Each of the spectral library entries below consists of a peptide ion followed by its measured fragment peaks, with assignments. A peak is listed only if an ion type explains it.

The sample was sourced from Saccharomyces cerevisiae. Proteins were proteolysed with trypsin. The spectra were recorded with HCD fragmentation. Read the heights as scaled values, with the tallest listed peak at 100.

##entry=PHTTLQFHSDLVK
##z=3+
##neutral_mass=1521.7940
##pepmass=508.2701
m/z | Intensity | annotation
101.071 | 20 | imm. Q
110.072 | 100 | imm. H
120.081 | 68 | imm. F
129.103 | 80 | y1-H2O
130.087 | 64 | y1-NH3
147.113 | 75 | y1
207.125 | 17 | a2
235.120 | 92 | b2
246.183 | 8 | y2
340.126 | 8 | int(HSD)
349.696 | 8 | y6(2+)
437.217 | 17 | b4
475.924 | 9 | y12(3+)
476.254 | 12 | y12(3+) M+1
561.325 | 21 | y5
573.769 | 21 | b10-H2O(2+)
582.777 | 24 | b10(2+)
698.390 | 15 | y6
845.454 | 17 | y7
Probability: 90%

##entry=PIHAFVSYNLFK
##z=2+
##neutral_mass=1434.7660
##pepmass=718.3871
m/z | Intensity | annotation
110.072 | 100 | imm. H
120.081 | 64 | imm. F
129.103 | 36 | y1-H2O
130.087 | 25 | y1-NH3
136.077 | 30 | imm. Y
147.114 | 34 | y1
183.150 | 30 | a2
209.105 | 29 | int(HA)
294.183 | 27 | y2
348.204 | 23 | b3
419.241 | 15 | b4
566.315 | 19 | b5
613.324 | 46 | y10(2+)
771.412 | 22 | y6
870.478 | 23 | y7
1017.549 | 45 | y8
1029.518 | 14 | b9
1088.589 | 35 | y9
Probability: 90%

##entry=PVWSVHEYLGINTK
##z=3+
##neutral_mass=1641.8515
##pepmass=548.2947
m/z | Intensity | annotation
102.056 | 11 | imm. E
110.072 | 59 | imm. H
129.103 | 47 | y1-H2O
130.087 | 23 | y1-NH3
136.076 | 36 | imm. Y
147.114 | 50 | y1
159.093 | 33 | imm. W
169.134 | 100 | a2
197.130 | 28 | b2
248.163 | 20 | y2
324.169 | 7 | int(SVH)
345.181 | 7 | y3-NH3
353.688 | 12 | b6(2+)
362.206 | 18 | y3
418.216 | 9 | b7(2+)
510.246 | 12 | int(WSVH)
532.310 | 20 | y5
537.787 | 25 | y9(2+)
645.399 | 11 | y6
723.878 | 21 | y12(2+)
773.415 | 7 | y13(2+)
773.913 | 7 | y13(2+) M+1
808.461 | 21 | y7
937.500 | 13 | y8
1074.560 | 9 | y9
Probability: 99%

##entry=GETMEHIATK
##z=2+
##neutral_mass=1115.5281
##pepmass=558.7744
m/z | Intensity | annotation
129.104 | 53 | y1-H2O
130.087 | 40 | y1-NH3
147.114 | 100 | y1
159.077 | 58 | a2
187.072 | 96 | b2
248.162 | 47 | y2
276.169 | 41 | y5-H2O(2+)
319.199 | 57 | y3
569.344 | 41 | y5
698.393 | 67 | y6
829.435 | 35 | y7
930.482 | 59 | y8
Probability: 99%

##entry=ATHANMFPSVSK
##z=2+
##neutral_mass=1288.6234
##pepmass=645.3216
m/z | Intensity | annotation
110.072 | 100 | imm. H
120.082 | 19 | imm. F
129.102 | 59 | y1-H2O
130.087 | 33 | y1-NH3
145.099 | 11 | a2
147.113 | 50 | y1
185.094 | 11 | int(PS)
209.106 | 18 | int(HA)
216.136 | 11 | y2-H2O
234.145 | 75 | y2
292.141 | 17 | b3-H2O
310.153 | 47 | b3
333.214 | 10 | y3
381.190 | 19 | b4
495.232 | 15 | b5
499.292 | 10 | y5-H2O
517.300 | 69 | y5
559.280 | 51 | y10(2+)
626.274 | 34 | b6
664.369 | 27 | y6
773.347 | 43 | b7
795.403 | 13 | y7
909.455 | 36 | y8
939.425 | 19 | b9-H2O
957.437 | 19 | b9
980.493 | 38 | y9
Probability: 99%

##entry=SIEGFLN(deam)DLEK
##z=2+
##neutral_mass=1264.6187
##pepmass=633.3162
m/z | Intensity | annotation
102.055 | 10 | imm. E
120.081 | 25 | imm. F
129.102 | 15 | y1-H2O
130.087 | 9 | y1-NH3
147.113 | 18 | y1
173.129 | 100 | a2
187.072 | 5 | int(EG)
201.124 | 24 | b2
243.134 | 3 | int(IE)
258.146 | 5 | y2-H2O
276.158 | 6 | y2
344.147 | 7 | int(LN(deam)D)
389.240 | 7 | y3
504.268 | 13 | y4
619.296 | 21 | y5
732.380 | 14 | y6
936.466 | 15 | y8
1065.516 | 12 | y9
Probability: 99%